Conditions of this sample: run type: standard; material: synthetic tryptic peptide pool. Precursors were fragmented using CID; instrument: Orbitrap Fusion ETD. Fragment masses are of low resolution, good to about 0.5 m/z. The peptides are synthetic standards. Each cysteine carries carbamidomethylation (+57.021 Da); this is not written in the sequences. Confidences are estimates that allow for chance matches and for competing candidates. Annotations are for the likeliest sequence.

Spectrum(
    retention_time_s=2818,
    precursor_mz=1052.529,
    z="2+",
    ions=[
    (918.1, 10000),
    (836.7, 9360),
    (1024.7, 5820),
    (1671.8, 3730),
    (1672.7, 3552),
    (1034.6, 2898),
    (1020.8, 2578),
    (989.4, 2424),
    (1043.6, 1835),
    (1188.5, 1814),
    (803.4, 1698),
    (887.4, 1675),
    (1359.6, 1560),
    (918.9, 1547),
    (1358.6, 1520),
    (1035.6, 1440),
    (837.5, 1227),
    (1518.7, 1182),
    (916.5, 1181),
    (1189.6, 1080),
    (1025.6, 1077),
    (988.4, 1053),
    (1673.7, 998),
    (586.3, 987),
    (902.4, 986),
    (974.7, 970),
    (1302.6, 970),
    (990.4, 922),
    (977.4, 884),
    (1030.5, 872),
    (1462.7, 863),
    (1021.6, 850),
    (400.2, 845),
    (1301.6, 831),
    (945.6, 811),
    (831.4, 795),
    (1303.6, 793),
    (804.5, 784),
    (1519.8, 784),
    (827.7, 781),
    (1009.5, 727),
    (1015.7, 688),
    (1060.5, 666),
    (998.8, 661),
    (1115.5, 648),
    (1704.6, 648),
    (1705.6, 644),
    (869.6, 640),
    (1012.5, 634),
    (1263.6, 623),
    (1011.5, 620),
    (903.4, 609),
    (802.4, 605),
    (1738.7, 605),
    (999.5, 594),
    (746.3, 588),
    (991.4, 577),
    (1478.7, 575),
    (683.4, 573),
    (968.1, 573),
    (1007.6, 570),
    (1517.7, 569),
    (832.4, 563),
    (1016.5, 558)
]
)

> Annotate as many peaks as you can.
{"y(7)": 902.4, "y(8) +S": 989.4, "y(9) +A": 1060.5, "y(10) +Q": 1188.5, "y(12) +GI": 1358.6, "y(15) +PSE": 1671.8, "y(15)++": 836.7, "y(16)++ +Y": 918.1, "b(7)": 746.3, "b(9) +GI": 916.5, "b(11) +QA": 1115.5, "y(6) or b(8)": 803.4, "y(11) or b(13)": 1301.6, "parent-H2O++": 1043.6, "y(7) iso1": 903.4, "y(8) iso1": 990.4, "y(10) iso1": 1189.6, "y(12) iso1": 1359.6, "y(15) iso1": 1672.7}

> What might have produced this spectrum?
GLVYPSEGIQASVCYLYGK
Match confidence: secure, 99%

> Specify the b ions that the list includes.
b7, b9 and b11.

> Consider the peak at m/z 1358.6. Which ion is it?
That's y(12) at m/z 1358.6, in other words the last 12 residues (GIQASVCYLYGK), charge 1+.